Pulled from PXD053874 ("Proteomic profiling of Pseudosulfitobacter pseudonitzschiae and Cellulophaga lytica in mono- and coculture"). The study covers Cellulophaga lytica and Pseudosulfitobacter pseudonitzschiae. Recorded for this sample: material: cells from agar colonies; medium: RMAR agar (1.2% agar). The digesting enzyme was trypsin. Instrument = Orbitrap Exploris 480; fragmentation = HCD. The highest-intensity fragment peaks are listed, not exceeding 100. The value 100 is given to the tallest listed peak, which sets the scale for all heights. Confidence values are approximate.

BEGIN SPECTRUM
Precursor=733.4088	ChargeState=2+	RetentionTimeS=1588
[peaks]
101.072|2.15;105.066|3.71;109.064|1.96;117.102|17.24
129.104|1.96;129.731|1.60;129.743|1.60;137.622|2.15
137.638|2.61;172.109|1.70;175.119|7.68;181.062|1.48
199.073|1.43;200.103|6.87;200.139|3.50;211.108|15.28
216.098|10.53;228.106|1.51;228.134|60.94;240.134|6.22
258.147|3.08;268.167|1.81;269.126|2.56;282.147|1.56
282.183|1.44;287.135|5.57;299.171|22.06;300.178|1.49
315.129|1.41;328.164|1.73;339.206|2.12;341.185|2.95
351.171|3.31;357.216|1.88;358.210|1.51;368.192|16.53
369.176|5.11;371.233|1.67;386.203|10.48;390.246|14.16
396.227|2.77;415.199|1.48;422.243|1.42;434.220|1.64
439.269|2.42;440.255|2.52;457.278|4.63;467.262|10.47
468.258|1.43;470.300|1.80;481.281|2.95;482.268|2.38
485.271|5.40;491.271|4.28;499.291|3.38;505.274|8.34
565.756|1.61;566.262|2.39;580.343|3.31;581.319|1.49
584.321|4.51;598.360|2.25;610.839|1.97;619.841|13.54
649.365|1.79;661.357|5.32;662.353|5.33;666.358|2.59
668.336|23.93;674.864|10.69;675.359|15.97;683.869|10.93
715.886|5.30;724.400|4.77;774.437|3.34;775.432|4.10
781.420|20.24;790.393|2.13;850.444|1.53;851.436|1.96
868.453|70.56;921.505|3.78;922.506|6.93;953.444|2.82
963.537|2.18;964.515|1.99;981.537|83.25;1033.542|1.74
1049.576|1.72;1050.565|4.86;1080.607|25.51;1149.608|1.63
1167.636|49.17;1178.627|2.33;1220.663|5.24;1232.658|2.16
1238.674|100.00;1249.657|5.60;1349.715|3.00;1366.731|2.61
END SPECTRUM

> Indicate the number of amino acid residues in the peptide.
Length: 13 residues.

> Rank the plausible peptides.
VQASVLSLYDSKR (confidence 99%)

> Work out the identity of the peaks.
y1: 175.119
y3: 390.246
y4: 505.274
y5: 668.336
y6: 781.420
y7: 868.453
y8: 981.537
y8++: 491.271
y9: 1080.607
y10: 1167.636
y10++: 584.321
y11: 1238.674
y11++: 619.841
y12: 1366.731
y12++: 683.869
b2: 228.134
b3: 299.171
b4: 386.203
b5: 485.271
b6: 598.360
y7-H2O: 850.444
y8-NH3: 964.515
y8-H2O++: 482.268
y11-H2O: 1220.663
y11-H2O++: 610.839
y12-NH3: 1349.715
y12-H2O++: 674.864
y12-NH3++: 675.359
b2-NH3: 211.108
b3-NH3: 282.147
b4-H2O: 368.192
b4-NH3: 369.176
b5-H2O: 467.262
b6-H2O: 580.343
a2: 200.139
a4: 358.210
a5: 457.278
p-H2O++: 724.400
int QA-CO: 172.109
int QA: 200.103
int QAS-H2O: 269.126
int QAS: 287.135
imm Q: 101.072

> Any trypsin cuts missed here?
Yes, 1: after K12.

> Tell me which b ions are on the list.
b2, b3, b4, b5 and b6.